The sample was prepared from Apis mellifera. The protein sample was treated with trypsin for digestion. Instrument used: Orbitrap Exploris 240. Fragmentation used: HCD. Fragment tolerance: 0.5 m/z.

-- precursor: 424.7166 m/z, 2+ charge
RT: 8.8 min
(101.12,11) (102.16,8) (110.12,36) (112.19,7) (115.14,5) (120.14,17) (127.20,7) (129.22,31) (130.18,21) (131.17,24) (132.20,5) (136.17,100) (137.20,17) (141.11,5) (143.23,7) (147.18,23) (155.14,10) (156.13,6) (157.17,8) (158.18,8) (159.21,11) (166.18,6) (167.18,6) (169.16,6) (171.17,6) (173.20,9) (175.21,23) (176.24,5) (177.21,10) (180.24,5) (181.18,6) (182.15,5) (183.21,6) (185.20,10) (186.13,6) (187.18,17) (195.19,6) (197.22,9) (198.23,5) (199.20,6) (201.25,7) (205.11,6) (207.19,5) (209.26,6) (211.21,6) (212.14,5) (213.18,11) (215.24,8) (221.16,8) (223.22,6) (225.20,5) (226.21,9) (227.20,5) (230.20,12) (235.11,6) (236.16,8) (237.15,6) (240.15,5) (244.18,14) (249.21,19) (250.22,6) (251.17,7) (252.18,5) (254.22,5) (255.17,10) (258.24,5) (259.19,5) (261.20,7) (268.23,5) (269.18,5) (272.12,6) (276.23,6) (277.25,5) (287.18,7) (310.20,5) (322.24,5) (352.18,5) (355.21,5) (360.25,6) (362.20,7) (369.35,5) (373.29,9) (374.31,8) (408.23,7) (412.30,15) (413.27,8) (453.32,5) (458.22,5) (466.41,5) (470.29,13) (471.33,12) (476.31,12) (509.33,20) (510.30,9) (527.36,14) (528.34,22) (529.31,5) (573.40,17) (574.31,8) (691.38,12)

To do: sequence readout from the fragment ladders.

The precursor sits at m/z 424.7166 with charge 2+, so the neutral mass is 847.419 Da.

From the C-terminus, the y series, with water plus one proton (19.018) as its origin:
y1 175.21: +156.19 = R
y2 276.23: +101.02 = T
y3 373.29: +97.06 = P
y4 470.29: +97.00 = P
y5 527.36: +57.07 = G
Whole peptide (MH+) minus the last y ion: 321.07 = residues left unassigned

b series, N-terminal residue first, counted from a proton (1.007):
b2 159.21: +158.20 = a mass that would fit A + S, or G + T
b3 322.24: +163.03 = Y
b5 476.31: +154.07 = a mass that would fit G + P
b6 573.40: +97.09 = P
Step from the final b ion to the whole peptide (MH+ - H2O): 257.02 = a mass that would fit A + W, or E + K/Q, or R + T

These singly charged ions give only part of the sequence: <gap 158.20>YGPPTR.

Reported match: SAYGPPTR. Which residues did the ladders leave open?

SA accounts for the 158.20 gap (calc. 158.069).
Whole peptide: calculated 847.419 Da, measured 847.419.

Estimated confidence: 0.98
Ion assignments:
- immonium Y, 136.17
- a(2), 131.17
- y(1), 175.21
- y(5)-H2O, 509.33
- b(6), 573.40
- y(5), 527.36
- y(4), 470.29
- b(5), 476.31
- b(2), 159.21
- y(3), 373.29
- y(1)-H2O, 157.17
- b(6) 13C, 574.31
- y(2), 276.23
- y(4)-NH3, 453.32
- b(2)-H2O, 141.11
- b(3), 322.24
- y(2)-H2O, 258.24